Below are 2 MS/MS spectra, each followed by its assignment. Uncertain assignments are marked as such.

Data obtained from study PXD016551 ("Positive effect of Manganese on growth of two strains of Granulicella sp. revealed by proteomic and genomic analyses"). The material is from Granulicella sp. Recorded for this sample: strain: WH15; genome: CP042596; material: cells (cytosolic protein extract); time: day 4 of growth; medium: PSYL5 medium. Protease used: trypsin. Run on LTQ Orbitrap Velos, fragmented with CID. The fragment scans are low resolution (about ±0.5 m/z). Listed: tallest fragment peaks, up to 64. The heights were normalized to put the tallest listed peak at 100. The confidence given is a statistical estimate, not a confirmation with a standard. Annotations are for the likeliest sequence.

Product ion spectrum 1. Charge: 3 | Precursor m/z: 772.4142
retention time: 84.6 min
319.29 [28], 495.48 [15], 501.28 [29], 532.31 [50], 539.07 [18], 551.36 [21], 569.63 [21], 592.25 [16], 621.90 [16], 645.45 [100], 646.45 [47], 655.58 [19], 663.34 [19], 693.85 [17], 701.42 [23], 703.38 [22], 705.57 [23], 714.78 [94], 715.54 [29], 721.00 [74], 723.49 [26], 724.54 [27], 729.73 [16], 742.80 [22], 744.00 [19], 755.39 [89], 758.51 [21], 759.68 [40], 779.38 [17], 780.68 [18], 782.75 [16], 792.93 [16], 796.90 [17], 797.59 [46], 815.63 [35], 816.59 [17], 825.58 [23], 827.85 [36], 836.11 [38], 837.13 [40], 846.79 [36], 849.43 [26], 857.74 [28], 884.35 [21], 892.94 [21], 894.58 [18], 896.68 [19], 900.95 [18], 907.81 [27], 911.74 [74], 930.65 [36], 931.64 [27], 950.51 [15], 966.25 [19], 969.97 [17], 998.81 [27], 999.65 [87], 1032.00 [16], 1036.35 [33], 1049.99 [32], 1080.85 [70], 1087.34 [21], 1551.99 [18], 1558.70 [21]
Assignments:
mz,ion
319.29,y3
495.48,b5
532.31,y5
645.45,y6
646.45,y6 13C
693.85,b13++
723.49,b7
758.51,y7
779.38,b15++
796.90,y15++
815.63,y8
816.59,y8 13C
836.11,b16++
846.79,y16++
892.94,b17++
930.65,y9
931.64,y9 13C
1032.00,y19++
1049.99,b20++
Sequence: GVPQIEVTFDIDAN[Deamidated]GILNVTAK
Certainty: 95%
Mods: deamidation on N14; Calculated monoisotopic mass: 2314.2056 Da; Matched intensity: 30%; Observed mass: 2314.221 Da; Order not shown by the fragments: G1-P3, Q4-I5, T8-A13, N18-V19, A21-K22

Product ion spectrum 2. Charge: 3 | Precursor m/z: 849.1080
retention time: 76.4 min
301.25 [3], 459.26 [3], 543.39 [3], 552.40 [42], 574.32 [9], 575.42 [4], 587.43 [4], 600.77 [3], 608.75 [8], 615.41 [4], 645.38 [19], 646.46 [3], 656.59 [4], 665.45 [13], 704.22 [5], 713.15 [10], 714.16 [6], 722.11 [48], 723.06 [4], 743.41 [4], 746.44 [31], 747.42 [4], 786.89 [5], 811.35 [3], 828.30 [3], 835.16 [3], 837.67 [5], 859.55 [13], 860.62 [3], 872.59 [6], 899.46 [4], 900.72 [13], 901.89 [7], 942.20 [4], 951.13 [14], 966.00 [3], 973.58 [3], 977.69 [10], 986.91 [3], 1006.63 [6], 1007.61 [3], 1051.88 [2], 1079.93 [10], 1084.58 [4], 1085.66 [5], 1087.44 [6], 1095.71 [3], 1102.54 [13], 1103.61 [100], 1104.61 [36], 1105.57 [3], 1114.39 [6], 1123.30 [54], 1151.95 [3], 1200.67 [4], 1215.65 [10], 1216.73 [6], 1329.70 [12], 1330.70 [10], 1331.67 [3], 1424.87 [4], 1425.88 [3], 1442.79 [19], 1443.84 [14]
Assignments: -
Sequence: unknown
Observed mass: 2544.302 Da